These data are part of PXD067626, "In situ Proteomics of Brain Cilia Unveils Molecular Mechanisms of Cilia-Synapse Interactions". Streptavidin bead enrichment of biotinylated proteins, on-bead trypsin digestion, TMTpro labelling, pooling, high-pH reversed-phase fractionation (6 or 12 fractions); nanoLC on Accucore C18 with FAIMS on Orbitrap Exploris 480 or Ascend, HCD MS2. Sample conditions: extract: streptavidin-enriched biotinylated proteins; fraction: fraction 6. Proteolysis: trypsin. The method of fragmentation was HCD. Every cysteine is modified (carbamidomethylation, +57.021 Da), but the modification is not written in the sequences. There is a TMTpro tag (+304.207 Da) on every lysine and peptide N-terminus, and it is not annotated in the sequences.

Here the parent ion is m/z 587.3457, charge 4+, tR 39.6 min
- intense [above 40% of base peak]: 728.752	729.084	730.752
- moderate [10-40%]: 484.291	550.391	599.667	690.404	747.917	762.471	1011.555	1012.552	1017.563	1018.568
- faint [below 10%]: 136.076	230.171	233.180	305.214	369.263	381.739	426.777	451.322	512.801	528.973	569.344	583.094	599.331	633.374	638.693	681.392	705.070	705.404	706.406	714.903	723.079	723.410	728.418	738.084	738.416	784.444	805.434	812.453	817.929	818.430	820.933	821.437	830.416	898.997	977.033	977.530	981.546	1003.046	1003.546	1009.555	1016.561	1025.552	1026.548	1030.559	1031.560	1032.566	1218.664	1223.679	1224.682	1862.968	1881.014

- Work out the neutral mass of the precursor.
  That works out to 2345.354 Da: (m/z − 1.00728) × 4.

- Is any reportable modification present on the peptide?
  No reportable modification.

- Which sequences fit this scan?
  KDDGLQYRPDVK (confidence 99%)

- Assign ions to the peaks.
  599.667 [b(10)+++], 690.404 [y(9)++], 550.391 [y(2)], 484.291 [b(3)++], 762.471 [y(4)], 747.917 [y(10)++], 633.374 [b(6)++], 528.973 [b(8)+++], 426.777 [b(2)++], 451.322 [y(1)], 805.434 [y(11)++], 569.344 [b(5)++], 136.076 [immonium Y], 898.997 [b(10)++], 512.801 [b(4)++], 784.444 [b(8)-NH3++], 583.094 [parent-NH3++++], 369.263 [b(1)++], 381.739 [y(4)++], 305.214 [tag ion], 714.903 [b(7)++]